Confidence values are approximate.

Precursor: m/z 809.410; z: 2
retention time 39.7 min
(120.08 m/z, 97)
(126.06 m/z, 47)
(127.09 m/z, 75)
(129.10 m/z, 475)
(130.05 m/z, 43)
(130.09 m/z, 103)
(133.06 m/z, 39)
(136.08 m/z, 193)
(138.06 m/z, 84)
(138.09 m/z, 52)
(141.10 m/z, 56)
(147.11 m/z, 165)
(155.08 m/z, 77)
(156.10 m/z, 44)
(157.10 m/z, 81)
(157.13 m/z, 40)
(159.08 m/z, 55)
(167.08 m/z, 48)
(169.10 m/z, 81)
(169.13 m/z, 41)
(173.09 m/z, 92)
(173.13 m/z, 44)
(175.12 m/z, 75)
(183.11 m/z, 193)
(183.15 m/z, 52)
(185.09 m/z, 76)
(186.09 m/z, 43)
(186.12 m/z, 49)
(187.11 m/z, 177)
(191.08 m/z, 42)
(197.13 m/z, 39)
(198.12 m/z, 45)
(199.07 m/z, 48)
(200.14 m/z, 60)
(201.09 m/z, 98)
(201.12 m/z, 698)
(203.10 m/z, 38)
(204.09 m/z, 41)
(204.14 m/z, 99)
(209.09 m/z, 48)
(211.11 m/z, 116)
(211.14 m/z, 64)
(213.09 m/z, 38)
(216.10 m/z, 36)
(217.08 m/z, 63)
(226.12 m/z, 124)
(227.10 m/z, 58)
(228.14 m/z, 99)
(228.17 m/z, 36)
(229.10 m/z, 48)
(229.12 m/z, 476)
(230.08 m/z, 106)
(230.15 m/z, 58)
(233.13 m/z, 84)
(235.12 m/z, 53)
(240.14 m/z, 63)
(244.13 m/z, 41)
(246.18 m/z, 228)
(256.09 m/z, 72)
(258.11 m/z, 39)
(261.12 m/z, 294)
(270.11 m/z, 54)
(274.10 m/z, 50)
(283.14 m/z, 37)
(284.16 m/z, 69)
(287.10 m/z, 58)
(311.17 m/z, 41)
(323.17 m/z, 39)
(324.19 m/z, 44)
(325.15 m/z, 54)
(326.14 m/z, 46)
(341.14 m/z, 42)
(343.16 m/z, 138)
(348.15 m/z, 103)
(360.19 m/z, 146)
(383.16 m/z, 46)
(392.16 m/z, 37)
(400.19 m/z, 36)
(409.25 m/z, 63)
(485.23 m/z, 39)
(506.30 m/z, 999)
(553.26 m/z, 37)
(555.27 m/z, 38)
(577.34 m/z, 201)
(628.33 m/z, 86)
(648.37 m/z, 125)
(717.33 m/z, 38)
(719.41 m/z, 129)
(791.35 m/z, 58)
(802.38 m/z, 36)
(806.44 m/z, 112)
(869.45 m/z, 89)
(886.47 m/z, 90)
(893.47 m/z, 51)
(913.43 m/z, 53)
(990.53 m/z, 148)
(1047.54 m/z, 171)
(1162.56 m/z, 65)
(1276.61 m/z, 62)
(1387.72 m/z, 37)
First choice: EVINDGPSSAAAPYVK (99%)
Chemical formula: C71H112N18O25
Share of listed intensity explained: 65%
Precursor neutral mass: 1616.805 Da
Stretches of unproven order: E1-V2
Annotation:
* 127.09 = GP-CO internal
* 129.10 = y1-H2O
* 130.09 = y1-NH3
* 136.08 = Y immonium
* 141.10 = AP-CO internal
* 147.11 = y1
* 155.08 = GP internal
* 157.10 = PS-CO internal
* 159.08 = SA internal
* 167.08 = PS-H2O internal
* 169.10 = AP internal
* 185.09 = PS internal
* 200.14 = IN-CO internal
* 201.12 = a2
* 211.11 = b2-H2O
* 228.14 = IN internal
* 228.17 = y2-H2O
* 229.12 = b2
* 230.08 = ND internal
* 233.13 = PY-CO internal
* 240.14 = AAP internal
* 246.18 = y2
* 261.12 = PY internal
* 270.11 = DGP internal
* 287.10 = NDG internal
* 311.17 = AAAP internal
* 324.19 = b3-H2O
* 343.16 = IND internal
* 360.19 = PYV internal
* 409.25 = y3
* 485.23 = PSSAAA internal
* 506.30 = y4
* 553.26 = b5-H2O
* 577.34 = y5
* 648.37 = y6
* 719.41 = y7
* 806.44 = y8
* 893.47 = y9
* 990.53 = y10
* 1047.54 = y11
* 1162.56 = y12
* 1276.61 = y13

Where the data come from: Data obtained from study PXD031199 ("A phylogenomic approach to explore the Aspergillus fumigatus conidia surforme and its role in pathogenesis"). Conditions of this sample: material: conidial surface peptides (trypsin shaving); medium: potato dextrose agar. enzyme=trypsin. MS used: Q Exactive HF.